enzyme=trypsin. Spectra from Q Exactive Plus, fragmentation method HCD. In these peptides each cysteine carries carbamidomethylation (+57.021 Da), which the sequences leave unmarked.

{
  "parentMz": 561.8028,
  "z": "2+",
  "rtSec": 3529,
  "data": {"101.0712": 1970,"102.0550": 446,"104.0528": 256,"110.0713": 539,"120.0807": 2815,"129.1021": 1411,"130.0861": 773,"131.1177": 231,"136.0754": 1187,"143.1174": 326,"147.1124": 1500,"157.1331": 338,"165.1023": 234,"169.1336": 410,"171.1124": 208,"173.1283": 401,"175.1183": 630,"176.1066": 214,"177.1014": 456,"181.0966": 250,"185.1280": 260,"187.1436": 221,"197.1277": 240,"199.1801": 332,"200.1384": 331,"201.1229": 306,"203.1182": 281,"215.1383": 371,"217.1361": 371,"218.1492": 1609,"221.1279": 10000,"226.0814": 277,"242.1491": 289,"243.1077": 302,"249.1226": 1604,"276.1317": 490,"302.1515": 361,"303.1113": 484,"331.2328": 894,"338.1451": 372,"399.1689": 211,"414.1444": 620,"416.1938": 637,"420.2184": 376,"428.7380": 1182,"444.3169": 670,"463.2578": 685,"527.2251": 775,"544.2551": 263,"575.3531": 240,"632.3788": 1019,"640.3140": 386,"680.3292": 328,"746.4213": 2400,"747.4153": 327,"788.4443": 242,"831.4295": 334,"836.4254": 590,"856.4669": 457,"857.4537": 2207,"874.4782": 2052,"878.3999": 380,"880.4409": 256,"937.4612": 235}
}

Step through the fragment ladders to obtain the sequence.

The neutral mass calculated from the precursor m/z 561.8028 and charge 2+ is 1121.591 Da.

Take water plus a proton (19.018) as the start and read the y series from the C-terminus:
y1 147.1124: +128.0946 = K
y2 218.1492: +71.0368 = A
y3 331.2328: +113.0836 = L/I
y4 444.3169: +113.0841 = L/I
y5 575.3531: +131.0362 = M
y6 632.3788: +57.0257 = G
y7 746.4213: +114.0425 = N
y8 874.4782: +128.0569 = Q
Mass difference, last y ion to MH+: 248.12 = possibly F + T

Partial sequence: [248.12]QNGMLLAK. L is written for L/I.

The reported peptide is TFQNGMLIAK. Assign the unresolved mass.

248.12 = TF (calculated 248.116)
Its calculated mass is 1121.590 Da, and the precursor gives 1121.591.

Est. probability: 99%
Annotation:
147.11 → y1 +K
218.15 → y2 +A
331.23 → y3 +I
444.32 → y4 +L
575.35 → y5 +M
632.38 → y6 +G
746.42 → y7 +N
874.48 → y8 +Q
249.12 → b2 +TF
129.10 → y1-H2O
130.09 → y1-NH3
200.14 → y2-H2O
201.12 → y2-NH3
857.45 → y8-NH3
221.13 → a2
157.13 → IA-CO internal
185.13 → IA internal
243.11 → QN internal
276.13 → FQ internal
302.15 → GML internal
303.11 → NGM internal
416.19 → NGML internal
101.07 → immonium Q
104.05 → immonium M
120.08 → immonium F